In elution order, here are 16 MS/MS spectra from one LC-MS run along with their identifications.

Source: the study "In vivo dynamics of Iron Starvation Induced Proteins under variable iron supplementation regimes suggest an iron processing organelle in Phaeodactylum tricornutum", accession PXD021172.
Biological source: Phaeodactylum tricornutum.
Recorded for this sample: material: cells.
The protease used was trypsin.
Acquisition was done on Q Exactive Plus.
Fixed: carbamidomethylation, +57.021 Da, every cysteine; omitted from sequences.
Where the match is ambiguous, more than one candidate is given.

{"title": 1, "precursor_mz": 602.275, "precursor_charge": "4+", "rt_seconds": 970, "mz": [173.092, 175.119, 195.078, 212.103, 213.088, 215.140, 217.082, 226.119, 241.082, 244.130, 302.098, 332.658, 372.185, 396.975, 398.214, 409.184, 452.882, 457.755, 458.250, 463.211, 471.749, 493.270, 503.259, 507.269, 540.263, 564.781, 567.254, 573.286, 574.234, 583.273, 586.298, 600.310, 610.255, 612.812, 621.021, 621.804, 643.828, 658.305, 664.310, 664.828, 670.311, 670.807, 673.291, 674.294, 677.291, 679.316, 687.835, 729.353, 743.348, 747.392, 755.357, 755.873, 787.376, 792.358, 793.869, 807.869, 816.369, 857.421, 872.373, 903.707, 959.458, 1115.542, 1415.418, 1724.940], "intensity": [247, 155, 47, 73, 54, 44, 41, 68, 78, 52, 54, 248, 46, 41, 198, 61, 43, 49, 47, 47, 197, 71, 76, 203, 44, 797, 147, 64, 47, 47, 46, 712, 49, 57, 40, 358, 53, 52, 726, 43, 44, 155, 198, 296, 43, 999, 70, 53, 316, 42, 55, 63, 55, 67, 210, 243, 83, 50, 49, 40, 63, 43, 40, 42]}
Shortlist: {"SRRPSPNFADNDQEQPSAM[Oxidation]SR": "99%"}
Marked peaks:
- b(12)^2+, 679.316
- b(10)^2+, 564.781
- y(6), 664.310
- y(6)-CH4SO, 600.310
- b(11)^2+, 621.804
- b(13)^2+, 743.348
- y(6)^2+, 332.658
- b(14)^2+, 807.869
- b(9)^2+, 507.269
- b(7)^2+, 398.214
- b(8)^2+, 471.749
- y(1), 175.119
- b(12)-NH3^2+, 670.807
- y(5), 567.254
- y(5)-CH4SO, 503.259
- internal PN, 212.103
- internal QP, 226.119
- y(3), 409.184
- y(10)-NH3^2+, 574.234
- b(12)-H2O^2+, 670.311

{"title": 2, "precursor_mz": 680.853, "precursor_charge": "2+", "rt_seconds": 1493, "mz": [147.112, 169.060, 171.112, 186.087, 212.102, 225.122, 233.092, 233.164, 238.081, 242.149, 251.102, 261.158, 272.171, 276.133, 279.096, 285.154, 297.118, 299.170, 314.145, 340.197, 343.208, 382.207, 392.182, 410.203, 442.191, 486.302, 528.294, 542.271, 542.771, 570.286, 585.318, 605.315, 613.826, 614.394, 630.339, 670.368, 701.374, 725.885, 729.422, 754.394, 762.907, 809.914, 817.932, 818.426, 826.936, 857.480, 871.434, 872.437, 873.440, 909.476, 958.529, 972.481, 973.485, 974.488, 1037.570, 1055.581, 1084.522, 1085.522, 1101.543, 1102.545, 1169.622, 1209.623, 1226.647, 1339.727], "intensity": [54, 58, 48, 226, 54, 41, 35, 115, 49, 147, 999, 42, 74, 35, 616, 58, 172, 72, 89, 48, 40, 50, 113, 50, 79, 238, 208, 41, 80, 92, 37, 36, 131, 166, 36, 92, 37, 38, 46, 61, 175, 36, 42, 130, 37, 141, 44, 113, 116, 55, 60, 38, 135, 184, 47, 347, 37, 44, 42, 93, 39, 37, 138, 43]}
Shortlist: {"LFQTGNANTAAPR": "90%"}
Marked peaks:
- a(2), 233.164
- y(2), 272.171
- y(9), 871.434
- b(2), 261.158
- y(3), 343.208
- y(10), 972.481

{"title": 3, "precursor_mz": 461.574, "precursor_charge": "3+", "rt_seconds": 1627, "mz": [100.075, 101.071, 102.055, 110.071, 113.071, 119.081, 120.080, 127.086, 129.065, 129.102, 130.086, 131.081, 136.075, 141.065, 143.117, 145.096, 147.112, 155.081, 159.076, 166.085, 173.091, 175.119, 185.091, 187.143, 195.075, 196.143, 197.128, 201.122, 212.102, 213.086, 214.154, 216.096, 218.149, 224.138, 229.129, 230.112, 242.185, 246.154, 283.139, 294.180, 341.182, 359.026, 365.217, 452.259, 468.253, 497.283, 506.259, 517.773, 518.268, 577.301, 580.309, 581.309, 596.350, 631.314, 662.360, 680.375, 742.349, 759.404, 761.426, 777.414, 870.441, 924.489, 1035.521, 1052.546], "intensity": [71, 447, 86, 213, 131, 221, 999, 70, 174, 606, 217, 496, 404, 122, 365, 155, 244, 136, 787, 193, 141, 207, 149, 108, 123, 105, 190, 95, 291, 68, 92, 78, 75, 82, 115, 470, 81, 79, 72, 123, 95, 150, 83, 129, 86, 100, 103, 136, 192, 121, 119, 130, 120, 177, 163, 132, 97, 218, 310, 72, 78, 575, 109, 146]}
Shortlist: {"TGATQYVRPDKF": "99%"}
Marked peaks:
- imm. F, 120.080
- b(2), 159.076
- y(7), 924.489
- a(2), 131.081
- b(3), 230.112
- imm. Q, 101.071
- imm. Y, 136.075
- y(6), 761.426
- b(3)-H2O, 212.102
- y(1), 166.085
- y(8)-NH3^2+, 518.268
- internal GA, 129.065
- y(5), 662.360
- internal AT-CO, 145.096
- internal PD-CO, 185.091
- y(8), 1052.546
- internal AT, 173.091
- internal AT-H2O, 155.081
- y(8)-H2O^2+, 517.773
- y(2), 294.180
- b(2)-H2O, 141.065
- y(9)^2+, 577.301
- y(8)-NH3, 1035.521
- y(4), 506.259
- internal RPDK, 497.283
- internal PDK, 341.182
- internal VRPD, 468.253
- internal PD, 213.086

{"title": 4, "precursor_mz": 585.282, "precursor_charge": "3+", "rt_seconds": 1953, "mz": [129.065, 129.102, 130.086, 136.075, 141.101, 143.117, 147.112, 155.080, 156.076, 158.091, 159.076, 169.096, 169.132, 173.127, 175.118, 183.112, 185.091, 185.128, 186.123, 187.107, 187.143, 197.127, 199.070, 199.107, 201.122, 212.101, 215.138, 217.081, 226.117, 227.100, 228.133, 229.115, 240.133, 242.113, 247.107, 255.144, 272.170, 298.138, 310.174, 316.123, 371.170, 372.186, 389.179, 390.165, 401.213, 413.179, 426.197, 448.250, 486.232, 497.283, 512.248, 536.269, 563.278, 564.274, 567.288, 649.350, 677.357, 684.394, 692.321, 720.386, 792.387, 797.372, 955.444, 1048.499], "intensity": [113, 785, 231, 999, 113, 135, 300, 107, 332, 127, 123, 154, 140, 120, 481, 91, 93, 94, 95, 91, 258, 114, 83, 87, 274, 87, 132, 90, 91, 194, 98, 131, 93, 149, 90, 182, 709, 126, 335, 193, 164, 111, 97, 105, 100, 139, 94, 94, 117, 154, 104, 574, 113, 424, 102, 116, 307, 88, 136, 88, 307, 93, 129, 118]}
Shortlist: {"GCDLFLNNKEDSSVR": "90%"}
Marked peaks:
- y(1), 175.118
- y(6), 692.321
- y(1)-NH3, 158.091
- y(9), 1048.499
- y(5), 563.278
- y(4), 448.250

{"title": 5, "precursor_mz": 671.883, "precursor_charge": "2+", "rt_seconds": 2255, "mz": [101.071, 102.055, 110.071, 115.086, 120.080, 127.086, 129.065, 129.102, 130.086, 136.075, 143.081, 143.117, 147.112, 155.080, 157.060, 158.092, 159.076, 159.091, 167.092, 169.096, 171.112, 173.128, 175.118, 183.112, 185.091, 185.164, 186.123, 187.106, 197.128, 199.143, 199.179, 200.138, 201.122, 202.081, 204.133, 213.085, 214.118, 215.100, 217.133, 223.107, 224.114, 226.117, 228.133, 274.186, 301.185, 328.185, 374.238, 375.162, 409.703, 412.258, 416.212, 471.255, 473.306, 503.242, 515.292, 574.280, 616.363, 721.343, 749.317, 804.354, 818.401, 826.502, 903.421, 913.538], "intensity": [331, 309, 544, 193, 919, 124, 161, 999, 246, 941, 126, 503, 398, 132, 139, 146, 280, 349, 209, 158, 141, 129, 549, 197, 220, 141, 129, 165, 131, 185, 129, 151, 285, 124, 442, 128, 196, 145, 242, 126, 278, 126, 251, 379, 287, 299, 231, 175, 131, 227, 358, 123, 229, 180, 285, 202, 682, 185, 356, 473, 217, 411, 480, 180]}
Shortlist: {"GAVTTSPLPGTTLK": "90%"}
Marked peaks:
- y(1)-H2O, 129.102
- y(6), 616.363
- y(8), 826.502
- y(1), 147.112
- a(2), 101.071
- b(3), 228.133
- y(1)-NH3, 130.086
- y(9), 913.538
- b(2), 129.065
- a(3), 200.138

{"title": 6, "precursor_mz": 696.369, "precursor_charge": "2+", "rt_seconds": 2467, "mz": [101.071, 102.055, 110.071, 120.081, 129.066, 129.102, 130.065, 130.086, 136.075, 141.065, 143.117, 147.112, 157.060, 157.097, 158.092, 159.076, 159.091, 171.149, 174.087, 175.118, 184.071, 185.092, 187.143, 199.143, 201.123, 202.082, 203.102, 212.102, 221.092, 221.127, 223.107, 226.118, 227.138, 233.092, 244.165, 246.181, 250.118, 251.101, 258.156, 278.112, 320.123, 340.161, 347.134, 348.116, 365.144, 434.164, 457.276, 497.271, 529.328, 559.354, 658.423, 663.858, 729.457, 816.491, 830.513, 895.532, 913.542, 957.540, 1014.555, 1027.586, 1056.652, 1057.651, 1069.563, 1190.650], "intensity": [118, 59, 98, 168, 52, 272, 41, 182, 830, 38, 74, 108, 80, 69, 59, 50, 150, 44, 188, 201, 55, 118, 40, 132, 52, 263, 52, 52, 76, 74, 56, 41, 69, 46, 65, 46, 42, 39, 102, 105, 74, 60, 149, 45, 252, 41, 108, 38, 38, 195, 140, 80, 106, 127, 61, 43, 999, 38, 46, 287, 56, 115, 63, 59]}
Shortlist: {"NSYNPSAVGTIIR": "99%"}
Marked peaks:
- y(9), 913.542
- imm. Y, 136.075
- y(10), 1027.586
- internal VG-CO, 129.102
- b(2), 202.082
- b(3), 365.144
- y(1), 175.118
- y(5), 559.354
- a(2), 174.087
- b(3)-H2O, 347.134
- y(6), 658.423
- y(8), 816.491
- internal PS, 185.092
- y(9)^2+, 457.276
- y(7), 729.457
- internal YN, 278.112
- internal VG, 157.097
- y(11), 1190.650
- y(1)-NH3, 158.092
- internal SY-CO, 223.107
- b(2)-H2O, 184.071
- internal NP, 212.102
- internal SA, 159.076
- internal SY-H2O, 233.092
- b(3)-NH3, 348.116
- y(9)-H2O, 895.532
- internal YN-CO, 250.118
- internal SY, 251.101
- internal SA-H2O, 141.065

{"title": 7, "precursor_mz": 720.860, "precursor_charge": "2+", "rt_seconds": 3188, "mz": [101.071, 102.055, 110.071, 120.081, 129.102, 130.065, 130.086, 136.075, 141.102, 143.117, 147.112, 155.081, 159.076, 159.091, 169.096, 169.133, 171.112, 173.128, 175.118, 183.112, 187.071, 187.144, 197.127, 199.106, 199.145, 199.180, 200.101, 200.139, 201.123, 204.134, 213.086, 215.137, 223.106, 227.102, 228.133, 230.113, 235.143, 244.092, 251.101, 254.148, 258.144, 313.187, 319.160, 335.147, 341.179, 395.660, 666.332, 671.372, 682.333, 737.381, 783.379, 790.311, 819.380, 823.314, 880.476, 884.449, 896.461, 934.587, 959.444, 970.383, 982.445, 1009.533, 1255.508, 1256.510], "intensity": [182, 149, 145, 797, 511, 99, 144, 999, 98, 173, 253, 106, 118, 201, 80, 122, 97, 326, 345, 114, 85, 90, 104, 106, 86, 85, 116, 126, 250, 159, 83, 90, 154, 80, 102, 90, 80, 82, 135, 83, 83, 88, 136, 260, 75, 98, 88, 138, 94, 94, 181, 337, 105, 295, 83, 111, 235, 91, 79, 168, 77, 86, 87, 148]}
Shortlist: {"ASSDAILTLYCAR": "99%"}
Marked peaks:
- imm. Y, 136.075
- y(1), 175.118
- y(7), 896.461
- y(6), 783.379
- b(2), 159.076
- y(5), 682.333

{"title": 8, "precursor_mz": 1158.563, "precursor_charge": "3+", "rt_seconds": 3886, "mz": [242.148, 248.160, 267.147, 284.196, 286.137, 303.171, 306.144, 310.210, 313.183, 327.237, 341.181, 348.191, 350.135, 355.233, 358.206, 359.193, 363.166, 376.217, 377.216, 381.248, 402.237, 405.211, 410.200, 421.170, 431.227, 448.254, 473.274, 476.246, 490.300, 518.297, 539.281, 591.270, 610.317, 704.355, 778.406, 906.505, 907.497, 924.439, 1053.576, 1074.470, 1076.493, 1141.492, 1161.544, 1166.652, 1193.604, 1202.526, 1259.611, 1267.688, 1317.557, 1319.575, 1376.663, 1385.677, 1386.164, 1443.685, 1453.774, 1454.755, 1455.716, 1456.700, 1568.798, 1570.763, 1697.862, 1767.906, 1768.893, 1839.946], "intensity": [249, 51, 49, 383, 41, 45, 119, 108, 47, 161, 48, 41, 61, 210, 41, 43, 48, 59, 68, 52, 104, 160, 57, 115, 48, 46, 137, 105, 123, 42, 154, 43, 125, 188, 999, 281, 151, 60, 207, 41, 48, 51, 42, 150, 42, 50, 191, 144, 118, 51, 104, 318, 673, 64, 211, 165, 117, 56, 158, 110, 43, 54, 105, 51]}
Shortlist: {"LGLAYADPGVSNSSSSEAAQDWTLFKPAAYQTK": "99%"}
Marked peaks:
- y(7), 778.406
- b(3), 284.196
- y(26)^2+, 1385.677
- y(8), 906.505
- internal GLA, 242.148
- y(12), 1453.774
- b(4), 355.233
- y(9), 1053.576
- b(7), 704.355
- a(4), 327.237
- internal GLAY, 405.211
- y(13), 1568.798
- y(4), 539.281
- y(10), 1166.652
- y(11), 1267.688
- y(5), 610.317
- a(5), 490.300
- internal AYA, 306.144
- internal AYAD, 421.170
- y(26)-H2O^2+, 1376.663
- internal YAD, 350.135
- y(3), 376.217
- y(15), 1767.906
- y(2), 248.160
- y(6)^2+, 341.181
- internal AYQ, 363.166
- y(3)-NH3, 359.193
- b(5), 518.297
- y(3)-H2O, 358.206
- internal LAY, 348.191

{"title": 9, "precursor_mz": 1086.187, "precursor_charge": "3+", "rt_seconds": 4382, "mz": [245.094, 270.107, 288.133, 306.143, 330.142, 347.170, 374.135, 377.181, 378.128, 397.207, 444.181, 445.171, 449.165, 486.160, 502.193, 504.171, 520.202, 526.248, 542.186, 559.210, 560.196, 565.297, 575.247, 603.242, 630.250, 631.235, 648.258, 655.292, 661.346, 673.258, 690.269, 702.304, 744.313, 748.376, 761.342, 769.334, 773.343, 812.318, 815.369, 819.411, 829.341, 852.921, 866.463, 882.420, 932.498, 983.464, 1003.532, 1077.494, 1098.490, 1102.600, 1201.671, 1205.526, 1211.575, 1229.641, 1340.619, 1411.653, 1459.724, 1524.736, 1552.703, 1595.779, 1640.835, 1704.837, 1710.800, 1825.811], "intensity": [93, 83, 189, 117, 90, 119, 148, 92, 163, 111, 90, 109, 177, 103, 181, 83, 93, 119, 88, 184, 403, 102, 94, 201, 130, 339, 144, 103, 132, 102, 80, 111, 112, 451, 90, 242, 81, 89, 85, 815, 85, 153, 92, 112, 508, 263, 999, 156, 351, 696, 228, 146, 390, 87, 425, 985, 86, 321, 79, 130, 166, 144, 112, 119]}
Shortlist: {"ASFAPM[Oxidation]EQGNGVFLSPDGSM[Oxidation]VVAIASNCLVR": "90%"}
Marked peaks:
- y(9), 1003.532
- y(7), 819.411
- y(10), 1102.600
- y(8), 932.498
- y(6), 748.376
- y(11), 1201.671
- internal PDGSM[Oxidation]V, 603.242
- b(3)-H2O, 288.133
- internal PM[Oxidation]EQ, 502.193
- y(16)-CH4SO, 1640.835
- y(16)^2+, 852.921
- internal PM[Oxidation]E, 374.135
- b(12), 1205.526
- y(16), 1704.837
- y(5), 661.346
- b(3), 306.143
- internal APM[Oxidation]E, 445.171
- internal PM[Oxidation]EQGN, 673.258
- b(4), 377.181
- internal PDGSM[Oxidation], 504.171
- internal PDG, 270.107
- b(15), 1552.703

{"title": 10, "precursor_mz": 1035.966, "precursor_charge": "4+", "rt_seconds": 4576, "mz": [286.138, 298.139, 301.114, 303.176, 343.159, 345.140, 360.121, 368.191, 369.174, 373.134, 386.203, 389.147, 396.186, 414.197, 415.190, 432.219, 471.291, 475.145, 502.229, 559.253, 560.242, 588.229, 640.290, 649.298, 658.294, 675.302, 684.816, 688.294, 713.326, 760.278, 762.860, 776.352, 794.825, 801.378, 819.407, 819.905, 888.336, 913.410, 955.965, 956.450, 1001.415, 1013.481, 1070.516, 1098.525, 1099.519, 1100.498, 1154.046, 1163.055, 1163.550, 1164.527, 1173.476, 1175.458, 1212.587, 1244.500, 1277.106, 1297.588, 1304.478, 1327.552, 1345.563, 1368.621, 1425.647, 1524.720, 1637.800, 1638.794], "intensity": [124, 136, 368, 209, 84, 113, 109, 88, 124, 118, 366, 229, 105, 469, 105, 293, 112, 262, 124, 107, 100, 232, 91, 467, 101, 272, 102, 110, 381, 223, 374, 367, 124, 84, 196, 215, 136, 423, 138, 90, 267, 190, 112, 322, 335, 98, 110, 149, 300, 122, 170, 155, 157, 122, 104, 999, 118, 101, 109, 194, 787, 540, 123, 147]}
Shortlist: {"AGGDLPM[Oxidation]DDIGDATNEEVEGLDCLIVGAPTWHTGADEQR": "99%"}
Marked peaks:
- y(11), 1297.588
- y(13), 1425.647
- y(14), 1524.720
- b(5), 414.197
- y(11)^2+, 649.298
- y(8), 913.410
- y(13)^2+, 713.326
- y(14)^2+, 762.860
- b(4), 301.114
- y(7), 776.352
- a(5), 386.203
- y(20)^2+, 1098.525
- y(21)^2+ isotope, 1163.550
- y(3), 432.219
- y(6), 675.302
- b(10), 1001.415
- internal PM[Oxidation]DD, 475.145
- internal PM[Oxidation]DDI, 588.229
- internal LDC, 389.147
- y(15)^2+ isotope, 819.905
- y(2), 303.176
- y(15)^2+, 819.407
- y(12), 1368.621
- y(18)^2+, 1013.481
- b(12), 1173.476
- y(22)^2+, 1212.587
- y(21)^2+, 1163.055
- y(15) isotope, 1638.794
- y(17)^2+, 955.965
- b(9), 888.336
- internal LDCL, 502.229
- internal GDL, 286.138
- y(15), 1637.800
- b(13), 1244.500
- internal NEE, 373.134
- internal TNE, 345.140
- y(21)-H2O^2+, 1154.046
- b(14), 1345.563
- internal PM[Oxidation]D, 360.121
- y(3)-NH3, 415.190
- b(5)-H2O, 396.186
- y(23)^2+, 1277.106
- y(12)^2+, 684.816
- b(14)-H2O, 1327.552
- b(7), 658.294
- y(11)-H2O^2+, 640.290
- internal GGDL, 343.159

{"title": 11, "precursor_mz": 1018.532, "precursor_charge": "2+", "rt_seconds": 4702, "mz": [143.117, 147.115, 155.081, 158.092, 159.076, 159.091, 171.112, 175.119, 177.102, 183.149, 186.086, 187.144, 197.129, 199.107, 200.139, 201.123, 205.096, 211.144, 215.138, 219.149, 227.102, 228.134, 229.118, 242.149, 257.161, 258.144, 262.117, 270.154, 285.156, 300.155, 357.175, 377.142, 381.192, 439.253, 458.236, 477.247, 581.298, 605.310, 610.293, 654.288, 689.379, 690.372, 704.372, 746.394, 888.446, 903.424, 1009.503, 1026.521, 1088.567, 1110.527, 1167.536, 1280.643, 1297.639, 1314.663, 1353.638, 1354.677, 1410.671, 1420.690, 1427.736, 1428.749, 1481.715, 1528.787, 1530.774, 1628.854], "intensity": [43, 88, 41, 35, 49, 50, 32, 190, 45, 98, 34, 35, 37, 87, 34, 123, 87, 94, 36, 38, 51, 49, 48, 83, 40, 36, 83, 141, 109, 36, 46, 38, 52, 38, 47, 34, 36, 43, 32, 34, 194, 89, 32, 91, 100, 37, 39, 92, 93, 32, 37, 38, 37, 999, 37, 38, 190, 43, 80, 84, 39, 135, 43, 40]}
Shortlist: {"GFGFVTLPESIANEALQSR": "90%"}
Marked peaks:
- y(12), 1314.663
- y(1), 175.119
- y(14), 1528.787
- y(8), 888.446
- y(10), 1088.567
- b(2), 205.096
- y(13) isotope, 1428.749
- b(3), 262.117
- y(13), 1427.736
- a(2), 177.102
- prec-H2O^2+, 1009.503
- y(12)-NH3, 1297.639
- y(1)-NH3, 158.092
- b(7)-H2O, 704.372

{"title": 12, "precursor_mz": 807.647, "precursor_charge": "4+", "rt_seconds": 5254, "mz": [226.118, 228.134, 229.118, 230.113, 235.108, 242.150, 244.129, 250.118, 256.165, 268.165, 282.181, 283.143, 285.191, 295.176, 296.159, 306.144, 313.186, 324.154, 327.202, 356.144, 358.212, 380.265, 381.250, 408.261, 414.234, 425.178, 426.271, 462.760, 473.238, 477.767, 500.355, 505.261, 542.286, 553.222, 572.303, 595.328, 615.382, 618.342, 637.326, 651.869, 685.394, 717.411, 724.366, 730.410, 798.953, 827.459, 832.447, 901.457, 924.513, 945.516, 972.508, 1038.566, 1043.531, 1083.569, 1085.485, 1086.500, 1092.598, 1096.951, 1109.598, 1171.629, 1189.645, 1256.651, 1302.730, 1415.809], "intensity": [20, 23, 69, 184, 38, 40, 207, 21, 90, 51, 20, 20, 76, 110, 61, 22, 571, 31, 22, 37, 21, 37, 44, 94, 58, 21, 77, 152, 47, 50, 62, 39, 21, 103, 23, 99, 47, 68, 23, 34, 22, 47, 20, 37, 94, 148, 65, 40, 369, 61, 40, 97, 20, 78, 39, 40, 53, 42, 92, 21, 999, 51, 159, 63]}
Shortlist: {"ALAAYFSPPEGGDFGTLNYFANPPDDLVLR": "90%"}
Marked peaks:
- y(8), 924.513
- y(8)^2+, 462.760
- y(7), 827.459
- internal PPEGGD, 553.222
- y(10), 1109.598
- b(3), 256.165
- y(4), 500.355
- y(7)^2+, 414.234
- y(11), 1256.651
- y(5), 615.382
- y(6), 730.410
- internal PPE, 324.154
- internal AAY, 306.144
- b(4), 327.202
- b(7), 724.366
Probable co-eluting peptide: QAIIPFLDVLTDAAK (2+), giving b(3) 313.186, b(4) 426.271, y(5) 505.261, y(6) 618.342, y(7) 717.411, y(10) 1092.598, y(11) 1189.645, y(12) 1302.730, y(13) 1415.809

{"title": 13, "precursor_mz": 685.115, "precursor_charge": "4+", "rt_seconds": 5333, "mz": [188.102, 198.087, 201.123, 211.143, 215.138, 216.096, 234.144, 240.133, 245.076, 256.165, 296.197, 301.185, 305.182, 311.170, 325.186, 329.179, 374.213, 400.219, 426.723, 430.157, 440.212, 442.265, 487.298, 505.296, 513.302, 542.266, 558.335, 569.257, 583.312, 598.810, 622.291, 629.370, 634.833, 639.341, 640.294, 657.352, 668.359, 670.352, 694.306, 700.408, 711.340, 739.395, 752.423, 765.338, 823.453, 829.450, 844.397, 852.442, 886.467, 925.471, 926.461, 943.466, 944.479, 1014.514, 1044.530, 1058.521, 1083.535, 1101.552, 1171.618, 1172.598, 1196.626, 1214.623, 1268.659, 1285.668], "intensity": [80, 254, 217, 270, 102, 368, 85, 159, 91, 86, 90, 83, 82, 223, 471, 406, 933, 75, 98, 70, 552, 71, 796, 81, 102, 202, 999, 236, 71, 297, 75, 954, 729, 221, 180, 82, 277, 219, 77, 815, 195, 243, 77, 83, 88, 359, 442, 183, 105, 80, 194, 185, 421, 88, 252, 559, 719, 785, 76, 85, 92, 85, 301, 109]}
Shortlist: {"LSLTNAEDVASLLAAPLNDEAAAIAQR": "99%"}
Marked peaks:
- y(5), 558.335
- y(6), 629.370
- y(3), 374.213
- y(7), 700.408
- y(4), 487.298
- b(11), 1101.552
- y(12)^2+, 634.833
- b(11)-H2O, 1083.535
- y(10), 1058.521
- internal PLND, 440.212
- internal PLN, 325.186
- b(8), 844.397
- y(9), 944.479
- internal LTN, 329.179
- internal TN, 216.096
- y(8), 829.450
- y(12), 1268.659
- internal PL, 211.143
- internal TN-H2O, 198.087
- internal PLNDE, 569.257
- internal LTN-H2O, 311.170
- y(13)^2+, 670.352
- b(2), 201.123
- b(9), 943.466
- internal PLNDEA, 640.294
- internal AAP, 240.133
- internal LT, 215.138
- b(12)-H2O, 1196.626
- internal ED, 245.076
- b(3)-H2O, 296.197
- b(10), 1014.514
- internal LAA, 256.165
- b(12), 1214.623
- internal TN-CO, 188.102
- b(9)-H2O, 925.471
- y(11), 1171.618
- internal LTNA, 400.219
- b(6)-NH3, 583.312
- internal NAED, 430.157

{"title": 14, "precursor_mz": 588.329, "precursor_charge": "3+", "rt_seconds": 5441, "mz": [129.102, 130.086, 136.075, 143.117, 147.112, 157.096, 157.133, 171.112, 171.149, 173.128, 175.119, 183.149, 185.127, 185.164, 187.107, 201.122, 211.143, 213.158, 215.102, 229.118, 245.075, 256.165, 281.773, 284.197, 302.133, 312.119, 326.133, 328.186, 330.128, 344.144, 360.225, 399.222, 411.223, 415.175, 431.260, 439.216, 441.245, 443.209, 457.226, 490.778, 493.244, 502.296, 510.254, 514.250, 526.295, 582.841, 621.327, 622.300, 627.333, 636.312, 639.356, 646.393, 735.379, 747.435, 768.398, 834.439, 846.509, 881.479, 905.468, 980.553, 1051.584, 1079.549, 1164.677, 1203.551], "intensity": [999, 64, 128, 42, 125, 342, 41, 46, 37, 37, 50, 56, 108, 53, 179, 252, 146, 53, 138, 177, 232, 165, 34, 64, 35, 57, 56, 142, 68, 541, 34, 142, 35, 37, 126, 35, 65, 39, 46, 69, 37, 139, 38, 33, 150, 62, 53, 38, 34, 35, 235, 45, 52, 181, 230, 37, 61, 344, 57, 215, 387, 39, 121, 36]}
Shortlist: {"GVVEDVIAVLEHAANVK": "99%"}
Marked peaks:
- a(2), 129.102
- internal VED, 344.144
- y(10), 1051.584
- y(8), 881.479
- b(2), 157.096
- internal VE-CO, 201.122
- y(6), 639.356
- internal ED, 245.075
- y(7), 768.398
- y(9), 980.553
- internal DV-CO, 187.107
- internal VE, 229.118
- b(3), 256.165
- y(10)^2+, 526.295
- internal DVIA, 399.222
- internal VVE, 328.186
- y(5), 502.296
- internal DV, 215.102
- y(4), 431.260
- y(1), 147.112
- y(11), 1164.677
- internal IA, 185.127
- y(9)^2+, 490.778
- y(8)^2+, 441.245
- y(1)-NH3, 130.086
- internal VIA, 284.197
- y(11)^2+, 582.841
- internal VED-H2O, 326.133
- internal VI-CO, 185.164
- internal VI, 213.158
- internal AV, 171.112
- internal EDVI, 457.226
- internal AV-CO, 143.117
- internal IA-CO, 157.133
- internal VVED, 443.209
- y(3), 360.225

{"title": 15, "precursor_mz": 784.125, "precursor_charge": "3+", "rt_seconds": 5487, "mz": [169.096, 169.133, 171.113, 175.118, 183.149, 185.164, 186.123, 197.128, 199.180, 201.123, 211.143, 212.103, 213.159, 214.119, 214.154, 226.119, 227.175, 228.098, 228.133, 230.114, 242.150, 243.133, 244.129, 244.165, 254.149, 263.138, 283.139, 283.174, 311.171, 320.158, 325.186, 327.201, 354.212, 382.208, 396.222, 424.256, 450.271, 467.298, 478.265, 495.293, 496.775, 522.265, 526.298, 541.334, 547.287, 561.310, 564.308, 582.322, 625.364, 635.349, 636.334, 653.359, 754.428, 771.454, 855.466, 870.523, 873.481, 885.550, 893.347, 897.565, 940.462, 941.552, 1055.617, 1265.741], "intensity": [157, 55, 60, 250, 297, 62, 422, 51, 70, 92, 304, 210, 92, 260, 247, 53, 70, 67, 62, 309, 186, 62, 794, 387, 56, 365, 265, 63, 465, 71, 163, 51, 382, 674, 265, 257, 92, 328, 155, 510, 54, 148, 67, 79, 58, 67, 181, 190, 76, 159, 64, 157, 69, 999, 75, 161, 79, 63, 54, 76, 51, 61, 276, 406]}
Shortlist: {"NVSASISTLVLPLNAVPLILCR": "90%"}
Marked peaks:
- y(6), 771.454
- internal NAVP, 382.208
- internal PLNAV, 495.293
- a(2), 186.123
- y(11), 1265.741
- y(9), 1055.617
- b(3)-H2O, 283.139
- internal PLNA, 396.222
- b(2), 214.119
- y(1), 175.118
- internal PLN, 325.186
- y(7), 870.523
- b(9), 873.481
- b(9)-H2O, 855.466
- y(6)-NH3, 754.428
- y(4), 561.310
- y(8), 941.552

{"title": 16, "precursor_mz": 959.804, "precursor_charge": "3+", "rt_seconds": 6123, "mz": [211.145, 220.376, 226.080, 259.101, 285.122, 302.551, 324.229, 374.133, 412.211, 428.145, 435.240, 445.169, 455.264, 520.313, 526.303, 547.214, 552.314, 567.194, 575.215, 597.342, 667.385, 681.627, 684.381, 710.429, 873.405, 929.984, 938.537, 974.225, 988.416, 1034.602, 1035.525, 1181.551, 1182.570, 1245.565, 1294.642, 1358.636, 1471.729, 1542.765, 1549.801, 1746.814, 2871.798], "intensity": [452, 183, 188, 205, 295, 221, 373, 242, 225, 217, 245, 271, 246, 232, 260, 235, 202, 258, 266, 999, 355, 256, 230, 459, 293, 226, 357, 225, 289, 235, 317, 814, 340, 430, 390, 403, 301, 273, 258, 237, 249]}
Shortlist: {"ASGNDFAFPIIMAAIISAVDEHGDLM[Oxidation]R": "90%"}
Marked peaks:
- internal PIIMAA, 597.342
- y(11)-CH4SO, 1181.551
- y(11), 1245.565
- y(12), 1358.636
- y(12)-CH4SO, 1294.642
- internal PII, 324.229
- y(13), 1471.729
- y(7), 873.405
- y(8), 988.416
- y(14), 1542.765
- b(5), 445.169
- b(6)-NH3, 575.215
- y(15)-CH4SO, 1549.801
- y(3), 435.240
- internal SGND, 374.133
- b(5)-NH3, 428.145